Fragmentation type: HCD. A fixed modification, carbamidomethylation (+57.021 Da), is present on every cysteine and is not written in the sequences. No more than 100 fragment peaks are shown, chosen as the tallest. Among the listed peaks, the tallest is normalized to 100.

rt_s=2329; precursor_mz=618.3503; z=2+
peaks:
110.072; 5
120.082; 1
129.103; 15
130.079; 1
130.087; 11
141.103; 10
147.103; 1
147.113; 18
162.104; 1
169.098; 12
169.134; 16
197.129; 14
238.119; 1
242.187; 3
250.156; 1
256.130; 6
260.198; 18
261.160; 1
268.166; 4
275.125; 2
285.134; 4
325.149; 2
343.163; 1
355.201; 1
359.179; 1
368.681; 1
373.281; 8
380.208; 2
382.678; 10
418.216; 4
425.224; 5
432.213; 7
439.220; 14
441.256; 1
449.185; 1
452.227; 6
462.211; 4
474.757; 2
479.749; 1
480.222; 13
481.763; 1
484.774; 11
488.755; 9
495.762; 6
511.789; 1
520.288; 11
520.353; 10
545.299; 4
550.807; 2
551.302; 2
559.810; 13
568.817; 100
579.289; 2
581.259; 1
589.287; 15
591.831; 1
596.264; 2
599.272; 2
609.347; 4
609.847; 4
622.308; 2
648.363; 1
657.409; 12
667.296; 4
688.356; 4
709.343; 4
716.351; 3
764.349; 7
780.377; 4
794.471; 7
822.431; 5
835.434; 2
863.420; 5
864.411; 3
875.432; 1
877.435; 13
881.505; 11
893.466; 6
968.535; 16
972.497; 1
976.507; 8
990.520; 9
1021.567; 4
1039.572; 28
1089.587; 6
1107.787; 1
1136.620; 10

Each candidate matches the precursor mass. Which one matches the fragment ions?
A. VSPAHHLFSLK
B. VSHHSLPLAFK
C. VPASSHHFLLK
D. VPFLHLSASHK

C (VPASSHHFLLK).

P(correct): 99%
Ion assignments:
y1 147.11
y2 260.20
y3 373.28
y4 520.35
y5 657.41
y6 794.47
y7 881.51
y7(2+) 441.26
y8 968.54
y8(2+) 484.77
y9 1039.57
y9(2+) 520.29
y10 1136.62
y10(2+) 568.82
b2 197.13
b3 268.17
b4 355.20
b6 579.29
b7 716.35
b8 863.42
b8(2+) 432.21
b9 976.51
b9(2+) 488.76
b10 1089.59
b10(2+) 545.30
y1-18 129.10
y1-17 130.09
y2-18 242.19
y9-18 1021.57
y10-18(2+) 559.81
b3-18 250.16
b9-18(2+) 479.75
a2 169.13
a7 688.36
precursor-18(2+) 609.35
PA-28 internal 141.10
PA internal 169.10
PAS-18 internal 238.12
PAS internal 256.13
FL internal 261.16
HH internal 275.13
HF internal 285.13
PASS internal 343.16
PASSH internal 480.22
Imm-H 110.07
Imm-F 120.08
precursor-18(2+) M+1 609.85